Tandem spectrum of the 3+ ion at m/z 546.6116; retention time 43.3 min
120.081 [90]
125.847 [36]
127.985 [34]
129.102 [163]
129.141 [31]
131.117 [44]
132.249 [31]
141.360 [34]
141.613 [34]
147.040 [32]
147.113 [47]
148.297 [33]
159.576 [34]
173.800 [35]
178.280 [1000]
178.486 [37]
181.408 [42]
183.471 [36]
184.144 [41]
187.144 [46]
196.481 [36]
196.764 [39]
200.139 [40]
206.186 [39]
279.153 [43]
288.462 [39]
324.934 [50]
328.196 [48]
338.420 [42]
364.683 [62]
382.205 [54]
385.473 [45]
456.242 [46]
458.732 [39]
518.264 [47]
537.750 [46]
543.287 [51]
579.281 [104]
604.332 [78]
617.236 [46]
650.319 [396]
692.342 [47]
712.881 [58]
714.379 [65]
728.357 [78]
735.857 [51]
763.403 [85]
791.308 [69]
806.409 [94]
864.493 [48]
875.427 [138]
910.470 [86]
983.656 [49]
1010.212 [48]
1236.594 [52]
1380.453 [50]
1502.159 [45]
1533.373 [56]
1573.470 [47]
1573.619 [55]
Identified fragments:
147.11  y1 +K
579.28  y5
650.32  y6 +A
763.40  y7 +I
382.21  y7++
910.47  y8 +F
200.14  b2 +AK
728.36  b7
364.68  b7++
875.43  b8 +F
129.10  y1-H2O
120.08  immonium F
Peptide: AKPTNSEFIAM[Oxidation]VADK (strong)
Formula: C71H116N18O24S
Precursor error: -0.1 ppm
Backbone bonds with an ion: 6 of 14
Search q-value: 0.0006
Source protein: Stage 0 sporulation protein A (spo0A, P06534)
Position in protein: 245-259
Residues whose order the peaks leave open: A1-K2, P3-E7, M11-D14

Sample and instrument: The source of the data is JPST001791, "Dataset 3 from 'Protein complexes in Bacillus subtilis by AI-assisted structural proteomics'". Source species: Bacillus subtilis subsp. subtilis str. 168. Cleaved with trypsin. Source instrument: Orbitrap Fusion Lumos.